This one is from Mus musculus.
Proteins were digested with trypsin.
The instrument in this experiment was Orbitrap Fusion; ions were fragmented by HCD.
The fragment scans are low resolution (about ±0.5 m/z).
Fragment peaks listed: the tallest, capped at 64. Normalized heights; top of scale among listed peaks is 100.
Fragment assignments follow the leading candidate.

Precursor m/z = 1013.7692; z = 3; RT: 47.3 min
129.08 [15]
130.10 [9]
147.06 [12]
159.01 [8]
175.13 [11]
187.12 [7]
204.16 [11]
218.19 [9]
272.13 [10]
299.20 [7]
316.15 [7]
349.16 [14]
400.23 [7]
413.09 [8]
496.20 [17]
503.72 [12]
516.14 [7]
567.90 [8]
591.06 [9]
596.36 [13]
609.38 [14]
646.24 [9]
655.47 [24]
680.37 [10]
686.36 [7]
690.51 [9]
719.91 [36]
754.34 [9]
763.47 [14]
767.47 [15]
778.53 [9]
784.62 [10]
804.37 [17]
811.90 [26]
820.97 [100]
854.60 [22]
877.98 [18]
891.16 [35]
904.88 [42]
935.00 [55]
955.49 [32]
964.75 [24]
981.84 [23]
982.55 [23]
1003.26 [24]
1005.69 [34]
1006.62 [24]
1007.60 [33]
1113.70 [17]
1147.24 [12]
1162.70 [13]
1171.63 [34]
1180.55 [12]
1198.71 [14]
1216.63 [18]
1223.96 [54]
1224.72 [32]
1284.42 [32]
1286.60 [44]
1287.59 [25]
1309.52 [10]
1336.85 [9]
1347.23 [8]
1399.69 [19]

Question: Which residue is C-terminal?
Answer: Lysine (K).

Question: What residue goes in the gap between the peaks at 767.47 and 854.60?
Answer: The step is 87.13; serine (S) has residue mass 87.03 and matches it.

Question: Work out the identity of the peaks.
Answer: a1 or y1-H2O at 129.08; y1 at 147.06; y3^2 at 175.13; y2 at 218.19; y3 at 349.16; b3 at 400.23; y4 at 496.20; b9^2 at 503.72; b11^2 at 591.06; y5 at 609.38; b12^2 at 655.47; y6 at 680.37; b13^2 at 719.91; b14-H2O^2 at 754.34; b14^2 at 763.47; y7 at 767.47; b7 at 804.37; b15-H2O^2 at 811.90; b15^2 at 820.97; y8 at 854.60; b8 at 891.16; b17^2 at 935.00; y9 at 955.49; y11 at 1171.63; b11 or b22^2 at 1180.55; y12 at 1286.60; y12 iso1 at 1287.59; b12 at 1309.52; y13 at 1399.69

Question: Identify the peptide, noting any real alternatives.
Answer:
#1 RKDSSDDSDSSEESDIDSETSSALFMAK	very strong

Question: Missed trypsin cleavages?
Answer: Yes; the enzyme missed 2, after R1 and K2.

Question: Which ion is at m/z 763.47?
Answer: The identity of the m/z 763.47 peak is b14^2: the first 14 residues (RKDSSDDSDSSEES), charge 2+.

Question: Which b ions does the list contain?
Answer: b3, b7, b8, b9, b11, b12, b13, b14, b15 and b17.

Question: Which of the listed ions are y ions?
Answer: y1, y2, y3, y4, y5, y6, y7, y8, y9, y11, y12 and y13.